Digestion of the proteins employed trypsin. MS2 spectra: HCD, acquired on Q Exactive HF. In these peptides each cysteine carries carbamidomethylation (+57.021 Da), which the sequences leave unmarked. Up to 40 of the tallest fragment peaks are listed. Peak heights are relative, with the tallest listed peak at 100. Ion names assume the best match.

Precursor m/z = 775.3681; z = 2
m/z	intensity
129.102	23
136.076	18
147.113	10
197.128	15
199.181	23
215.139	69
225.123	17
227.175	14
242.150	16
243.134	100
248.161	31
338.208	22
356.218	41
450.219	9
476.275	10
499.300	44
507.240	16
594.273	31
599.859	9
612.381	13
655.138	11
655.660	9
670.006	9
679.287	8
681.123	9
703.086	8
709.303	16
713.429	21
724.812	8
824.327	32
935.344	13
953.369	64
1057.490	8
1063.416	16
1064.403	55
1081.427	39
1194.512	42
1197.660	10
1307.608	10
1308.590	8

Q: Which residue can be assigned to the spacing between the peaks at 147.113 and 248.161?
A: Observed difference: 101.048. Matching residue: threonine (T). Residue mass: 101.048.

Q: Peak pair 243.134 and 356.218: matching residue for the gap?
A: The spacing of 113.084 matches leucine or isoleucine (L/I), whose residue mass is 113.084.

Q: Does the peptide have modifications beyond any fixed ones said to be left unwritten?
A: The answer is no.

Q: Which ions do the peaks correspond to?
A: y1+ +K = 147.113 | y2+ +T = 248.161 | y4+ +SD = 450.219 | y5+ +G = 507.240 | y6+ +S = 594.273 | y7+ +D = 709.303 | y8+ +D = 824.327 | y9+ +E = 953.369 | y10+ +Q = 1081.427 | y11+ +L = 1194.512 | y12+ +L = 1307.608 | b2+ +EL = 243.134 | b3+ +L = 356.218 | y1-H2O+ = 129.102 | y10-H2O+ = 1063.416 | y10-NH3+ = 1064.403 | b2-H2O+ = 225.123 | b3-H2O+ = 338.208 | a2+ = 215.139 | int LL-CO = 199.181 | int LL = 227.175 | int LQ = 242.150

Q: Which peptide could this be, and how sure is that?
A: ELLLQEDDSGSDTK (firm)

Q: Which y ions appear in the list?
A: y1, y2, y4, y5, y6, y7, y8, y9, y10, y11 and y12.

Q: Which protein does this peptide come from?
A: Protein Daple (CCDC88C, Q9P219), residues 943 to 956.

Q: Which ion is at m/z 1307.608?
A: You are looking at y12+ at m/z 1307.608, which corresponds to the last 12 residues (LLQEDDSGSDTK), charge 1+.

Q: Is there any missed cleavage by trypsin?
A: It has none.